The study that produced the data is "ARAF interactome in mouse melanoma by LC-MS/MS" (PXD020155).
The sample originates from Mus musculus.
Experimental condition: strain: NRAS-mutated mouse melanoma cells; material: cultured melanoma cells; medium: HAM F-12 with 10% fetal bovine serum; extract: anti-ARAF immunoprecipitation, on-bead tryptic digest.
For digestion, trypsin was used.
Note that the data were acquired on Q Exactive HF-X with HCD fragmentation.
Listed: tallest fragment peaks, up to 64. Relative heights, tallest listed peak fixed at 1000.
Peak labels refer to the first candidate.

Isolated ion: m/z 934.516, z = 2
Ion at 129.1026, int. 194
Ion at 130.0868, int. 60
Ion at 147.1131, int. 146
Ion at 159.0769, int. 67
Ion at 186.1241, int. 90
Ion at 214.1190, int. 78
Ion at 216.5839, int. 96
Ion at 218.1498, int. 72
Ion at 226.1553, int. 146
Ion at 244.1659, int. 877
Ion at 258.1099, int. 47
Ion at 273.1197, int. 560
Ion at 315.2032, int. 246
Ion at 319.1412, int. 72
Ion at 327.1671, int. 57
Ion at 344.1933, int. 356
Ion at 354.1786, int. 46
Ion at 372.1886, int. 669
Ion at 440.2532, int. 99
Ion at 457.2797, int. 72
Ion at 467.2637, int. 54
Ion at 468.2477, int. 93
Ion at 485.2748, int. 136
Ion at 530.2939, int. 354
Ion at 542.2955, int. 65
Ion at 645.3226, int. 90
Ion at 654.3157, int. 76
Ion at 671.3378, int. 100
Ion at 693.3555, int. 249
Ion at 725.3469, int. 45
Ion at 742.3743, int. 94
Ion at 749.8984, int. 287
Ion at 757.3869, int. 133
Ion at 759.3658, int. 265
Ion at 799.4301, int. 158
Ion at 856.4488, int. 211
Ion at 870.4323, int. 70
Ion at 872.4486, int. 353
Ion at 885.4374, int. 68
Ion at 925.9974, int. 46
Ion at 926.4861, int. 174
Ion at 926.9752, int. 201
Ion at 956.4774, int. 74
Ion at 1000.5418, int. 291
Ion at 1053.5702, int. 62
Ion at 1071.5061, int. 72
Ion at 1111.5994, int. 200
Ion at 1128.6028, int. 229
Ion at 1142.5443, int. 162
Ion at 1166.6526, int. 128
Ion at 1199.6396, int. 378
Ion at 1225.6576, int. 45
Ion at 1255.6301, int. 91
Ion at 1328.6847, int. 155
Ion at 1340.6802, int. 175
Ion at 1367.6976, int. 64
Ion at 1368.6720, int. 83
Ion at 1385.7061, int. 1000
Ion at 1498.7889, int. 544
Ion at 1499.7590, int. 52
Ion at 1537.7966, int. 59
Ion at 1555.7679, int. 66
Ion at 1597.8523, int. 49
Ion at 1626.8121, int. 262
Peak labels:
y1 +K	147.1131
y2 +A	218.1498
b9	1053.5702
b10 +I	1166.6526
b13 +QEN	1537.7966
y1-H2O	129.1026
y1-NH3	130.0868
precursor-NH3²⁺	925.9974
Assignment: INEARVQELIQENLAK
Match confidence: probable
Elemental formula: C80H138N24O27
Theoretical neutral mass: 1867.0163 Da
Bond coverage: 5 of 15
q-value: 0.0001
Source protein: Myotubularin-related protein 13 (Sbf2, E9PXF8)
Species: Mus musculus
Observed mass: 1867.017 Da